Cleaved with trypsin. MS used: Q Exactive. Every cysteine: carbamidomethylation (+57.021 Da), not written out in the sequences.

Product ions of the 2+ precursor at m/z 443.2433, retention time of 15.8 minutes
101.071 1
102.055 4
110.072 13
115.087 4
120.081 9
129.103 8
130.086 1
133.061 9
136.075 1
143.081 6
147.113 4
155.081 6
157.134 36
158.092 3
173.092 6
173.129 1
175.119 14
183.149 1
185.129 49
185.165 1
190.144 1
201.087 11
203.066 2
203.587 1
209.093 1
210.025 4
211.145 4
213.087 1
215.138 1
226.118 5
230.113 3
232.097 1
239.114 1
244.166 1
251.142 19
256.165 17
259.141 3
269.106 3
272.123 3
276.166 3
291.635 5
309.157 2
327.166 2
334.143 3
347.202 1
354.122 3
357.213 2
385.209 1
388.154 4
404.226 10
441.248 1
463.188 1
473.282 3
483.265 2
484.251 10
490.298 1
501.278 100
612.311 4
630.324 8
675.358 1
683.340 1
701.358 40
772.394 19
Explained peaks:
- y1 +R, 175.119
- y2 +T, 276.166
- y3 +A, 347.202
- y4 +G, 404.226
- y5 +P, 501.278
- y5++, 251.142
- y6 +E, 630.324
- y7 +A, 701.358
- y8 +A, 772.394
- b2 +LA, 185.129
- b3 +A, 256.165
- b4 +E, 385.209
- y1-NH3, 158.092
- y2-NH3, 259.141
- y5-H2O, 483.265
- y5-NH3, 484.251
- y6-H2O, 612.311
- y7-H2O, 683.340
- a2, 157.134
- a4, 357.213
- internal AA-CO, 115.087
- internal AA, 143.081
- internal PG, 155.081
- internal AT, 173.092
- internal AE, 201.087
- internal PGA, 226.118
- internal GAT, 230.113
- internal AAE, 272.123
- internal PGAT, 327.166
- imm. E, 102.055
Proposed sequence: LAAEPGATR (prob. 99%)
PTMs: none
Elemental formula: C37H64N12O13
Mass error: +0.5 ppm
Intensity explained: 80%
Cleavages seen: 8 of 8